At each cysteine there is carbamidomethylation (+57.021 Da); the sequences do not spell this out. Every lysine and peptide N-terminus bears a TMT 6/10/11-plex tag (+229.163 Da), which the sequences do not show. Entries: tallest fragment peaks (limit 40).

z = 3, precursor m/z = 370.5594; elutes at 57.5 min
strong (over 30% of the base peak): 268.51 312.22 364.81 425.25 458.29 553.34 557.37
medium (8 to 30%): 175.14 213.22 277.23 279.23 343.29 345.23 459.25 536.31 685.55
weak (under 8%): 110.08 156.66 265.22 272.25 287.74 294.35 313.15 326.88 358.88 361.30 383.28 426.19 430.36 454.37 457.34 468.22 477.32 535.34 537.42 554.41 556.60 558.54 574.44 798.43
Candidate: DLVQLHR
Assignment confidence: 0.99
Modified residues: only the fixed ones; Chemical formula: C46[13C]4H85N14[15N]O13; Calculated mass: 1108.6556 Da; Error: +0.7 ppm; Bonds covered: 6 of 6; Source protein: Uncharacterized protein (PAPYR_1757, A0ABQ8UWB6); Location: 360-366; Measured neutral mass: 1108.656 Da; Order not shown by the fragments: none
Ions assigned:
y1	175.14
y2	312.22
y2++	156.66
y3	425.25
y3++	213.22
y4	553.34
y4++	277.23
y5++	326.88
y6++	383.28
b1	345.23
b2	458.29
b3	557.37
b3++	279.23
b4	685.55
b4++	343.29
b5	798.43
b6++	468.22
y4-NH3	536.31
a2	430.36
prec-H2O+++	364.81
immonium H	110.08
y3 M+1	426.19
b2 M+1	459.25
y4-NH3 M+1	537.42
y4 M+1	554.41
b3 M+1	558.54

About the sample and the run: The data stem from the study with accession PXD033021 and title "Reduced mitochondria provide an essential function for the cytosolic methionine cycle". The material is from Paratrimastix pyriformis. Experimental condition: material: cells; tmt channels: differential centrifugation subcellular fractions (LOPIT). Digestion of the proteins employed trypsin. Acquisition: CID on Orbitrap Fusion. Fragment m/z values are accurate only to about 0.5.